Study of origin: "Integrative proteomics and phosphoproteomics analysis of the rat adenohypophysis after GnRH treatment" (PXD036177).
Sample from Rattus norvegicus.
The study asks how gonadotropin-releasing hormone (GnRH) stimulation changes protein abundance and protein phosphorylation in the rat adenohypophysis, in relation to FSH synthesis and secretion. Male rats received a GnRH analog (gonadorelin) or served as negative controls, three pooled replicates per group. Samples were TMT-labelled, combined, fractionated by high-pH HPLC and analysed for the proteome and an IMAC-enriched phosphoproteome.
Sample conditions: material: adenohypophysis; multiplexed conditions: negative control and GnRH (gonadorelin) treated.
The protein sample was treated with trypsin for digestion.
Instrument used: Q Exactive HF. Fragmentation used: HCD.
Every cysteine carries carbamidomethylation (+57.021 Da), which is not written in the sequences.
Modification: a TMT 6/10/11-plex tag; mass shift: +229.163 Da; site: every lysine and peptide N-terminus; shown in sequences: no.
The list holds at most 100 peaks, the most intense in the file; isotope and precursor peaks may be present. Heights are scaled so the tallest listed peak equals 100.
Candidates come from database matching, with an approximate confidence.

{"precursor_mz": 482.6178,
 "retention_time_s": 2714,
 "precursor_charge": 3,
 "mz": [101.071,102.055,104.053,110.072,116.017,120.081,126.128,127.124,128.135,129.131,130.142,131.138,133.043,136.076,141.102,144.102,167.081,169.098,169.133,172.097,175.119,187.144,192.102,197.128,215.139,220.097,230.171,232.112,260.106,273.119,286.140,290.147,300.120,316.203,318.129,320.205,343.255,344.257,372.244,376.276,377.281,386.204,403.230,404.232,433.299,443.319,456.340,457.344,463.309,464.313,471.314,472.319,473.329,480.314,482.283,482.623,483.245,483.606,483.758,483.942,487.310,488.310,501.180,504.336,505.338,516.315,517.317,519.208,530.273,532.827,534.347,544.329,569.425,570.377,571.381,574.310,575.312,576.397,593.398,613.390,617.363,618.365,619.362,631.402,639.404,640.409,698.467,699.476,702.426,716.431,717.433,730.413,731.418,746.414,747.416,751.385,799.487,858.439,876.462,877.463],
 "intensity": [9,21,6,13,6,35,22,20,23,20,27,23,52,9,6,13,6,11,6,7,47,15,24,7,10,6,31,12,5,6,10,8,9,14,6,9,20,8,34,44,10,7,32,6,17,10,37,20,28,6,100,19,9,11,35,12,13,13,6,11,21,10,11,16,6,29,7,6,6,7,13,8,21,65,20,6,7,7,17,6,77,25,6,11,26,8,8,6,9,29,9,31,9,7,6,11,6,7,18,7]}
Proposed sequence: AAVVCVTLLDR (almost certain)
Monoisotopic mass: 1444.8275 Da
Mass error: +2.8 ppm
Matched intensity: 49%
Bonds covered: 9 of 10
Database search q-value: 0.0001
Observed mass: 1444.832 Da
Order taken from the database: A1-A2
Fragment ions:
y1	175.119
y2	290.147
y3	403.230
y4	516.315
y5	617.363
y6	716.431
y7	876.462
b2	372.244
b3	471.314
b4	570.377
b5	730.413
y2-NH3	273.119
y3-NH3	386.204
a3	443.319
imm. C(cam)	133.043
tag ion	230.171
tag reporter	126.128
tag reporter	127.124
tag reporter	128.135
tag reporter	129.131
tag reporter	130.142
tag reporter	131.138
y3 13C	404.232
b3 13C	472.319
y4 13C	517.317
b4 13C	571.381
y5 13C	618.365
y6 13C	717.433
b5 13C	731.418
y7 13C	877.463